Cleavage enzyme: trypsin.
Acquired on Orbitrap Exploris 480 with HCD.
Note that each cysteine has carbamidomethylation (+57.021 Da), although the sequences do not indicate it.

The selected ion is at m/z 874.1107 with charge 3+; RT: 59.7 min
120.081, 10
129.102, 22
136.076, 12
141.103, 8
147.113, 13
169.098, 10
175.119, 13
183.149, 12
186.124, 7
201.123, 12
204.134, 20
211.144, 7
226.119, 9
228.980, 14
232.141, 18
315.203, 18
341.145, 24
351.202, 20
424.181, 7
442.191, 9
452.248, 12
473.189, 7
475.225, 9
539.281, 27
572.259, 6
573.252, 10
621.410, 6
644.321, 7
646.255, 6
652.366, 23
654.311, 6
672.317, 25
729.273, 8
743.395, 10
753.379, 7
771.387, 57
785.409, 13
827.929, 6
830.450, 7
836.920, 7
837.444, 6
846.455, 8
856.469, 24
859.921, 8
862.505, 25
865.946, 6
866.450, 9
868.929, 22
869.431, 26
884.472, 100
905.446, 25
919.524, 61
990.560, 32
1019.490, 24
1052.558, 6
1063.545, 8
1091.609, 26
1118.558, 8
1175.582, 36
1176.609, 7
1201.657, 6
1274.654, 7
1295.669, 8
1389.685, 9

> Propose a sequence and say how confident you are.
KADEEVVIPAGDTGM[Oxidation]TAGPILSTFGK (prob. 0.99)

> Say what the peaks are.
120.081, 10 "immonium F"
129.102, 22 "y1-H2O"
136.076, 12 "?"
141.103, 8 "internal PA-CO"
147.113, 13 "y1"
169.098, 10 "internal PA"
175.119, 13 "?"
183.149, 12 "internal IP-CO"
186.124, 7 "y2-H2O"
201.123, 12 "internal LS"
204.134, 20 "y2"
211.144, 7 "internal IP"
226.119, 9 "internal PAG"
228.980, 14 "?"
232.141, 18 "?"
315.203, 18 "?"
341.145, 24 "internal PAGD"
351.202, 20 "y3"
424.181, 7 "?"
442.191, 9 "internal PAGDT"
452.248, 12 "y4"
473.189, 7 "internal DEEV"
475.225, 9 "?"
539.281, 27 "y5"
572.259, 6 "?"
573.252, 10 "b5"
621.410, 6 "?"
644.321, 7 "a6"
646.255, 6 "?"
652.366, 23 "y6"
654.311, 6 "b6-H2O"
672.317, 25 "b6"
729.273, 8 "?"
743.395, 10 "a7"
753.379, 7 "b7-H2O"
771.387, 57 "b7"
785.409, 13 "?"
827.929, 6 "?"
830.450, 7 "?"
836.920, 7 "?"
837.444, 6 "?"
846.455, 8 "?"
856.469, 24 "?"
859.921, 8 "y18-H2O²⁺"
862.505, 25 "y8"
865.946, 6 "?"
866.450, 9 "?"
868.929, 22 "y18²⁺"
869.431, 26 "y18²⁺ iso1"
884.472, 100 "b8"
905.446, 25 "?"
919.524, 61 "y9"
990.560, 32 "y10"
1019.490, 24 "?"
1052.558, 6 "b10"
1063.545, 8 "?"
1091.609, 26 "y11"
1118.558, 8 "?"
1175.582, 36 "?"
1176.609, 7 "?"
1201.657, 6 "?"
1274.654, 7 "?"
1295.669, 8 "y13"
1389.685, 9 "?"

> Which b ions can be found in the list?
b5, b6, b7, b8 and b10.

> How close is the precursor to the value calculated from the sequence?
m/z (calc) = 874.1107; error = 0.0 ppm.

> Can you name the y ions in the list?
y1, y2, y3, y4, y5, y6, y8, y9, y10, y11, y13 and y18.

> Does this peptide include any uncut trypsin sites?
1 missed, following K1.